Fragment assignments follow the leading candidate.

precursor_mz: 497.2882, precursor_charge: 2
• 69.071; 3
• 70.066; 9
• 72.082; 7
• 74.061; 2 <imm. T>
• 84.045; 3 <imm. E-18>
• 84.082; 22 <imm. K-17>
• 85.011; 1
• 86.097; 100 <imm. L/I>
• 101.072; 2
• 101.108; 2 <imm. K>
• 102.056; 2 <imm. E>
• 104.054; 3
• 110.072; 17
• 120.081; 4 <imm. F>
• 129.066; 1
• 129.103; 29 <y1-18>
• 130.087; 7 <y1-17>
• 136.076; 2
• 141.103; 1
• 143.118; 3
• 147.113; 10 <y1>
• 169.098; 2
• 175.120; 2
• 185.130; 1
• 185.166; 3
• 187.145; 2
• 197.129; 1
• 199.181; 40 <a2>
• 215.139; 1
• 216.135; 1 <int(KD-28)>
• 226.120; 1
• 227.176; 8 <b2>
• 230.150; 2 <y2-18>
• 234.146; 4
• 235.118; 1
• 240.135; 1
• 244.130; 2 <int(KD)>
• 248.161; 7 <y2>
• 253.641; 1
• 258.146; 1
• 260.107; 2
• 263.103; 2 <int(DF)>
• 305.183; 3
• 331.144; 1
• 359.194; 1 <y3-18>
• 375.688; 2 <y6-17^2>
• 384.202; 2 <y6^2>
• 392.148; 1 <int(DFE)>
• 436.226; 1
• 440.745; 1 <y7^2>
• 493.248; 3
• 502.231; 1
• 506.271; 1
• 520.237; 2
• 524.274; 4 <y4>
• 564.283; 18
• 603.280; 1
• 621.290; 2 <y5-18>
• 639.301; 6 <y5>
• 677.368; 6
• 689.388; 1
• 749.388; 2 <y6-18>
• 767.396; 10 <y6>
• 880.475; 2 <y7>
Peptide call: IIKDFETK
Probability: 0.99
Chemical formula: C46H76N10O14; Theoretical neutral mass: 992.5542 Da; Error: +7.6 ppm; Share of listed intensity explained: 71%; From protein: Ribosome-recycling factor (rrf, Q1Q2J2); Location: 164-171; Protein's organism: Kuenenia stuttgartiensis; Precursor neutral mass: 992.562 Da

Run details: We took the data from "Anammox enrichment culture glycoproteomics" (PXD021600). The study covers Candidatus Kuenenia stuttgartensis and Candidatus Brocadia sapporoensis. The sample: material: enrichment culture biomass. The digesting enzyme was trypsin. Instrument: Q Exactive, HCD.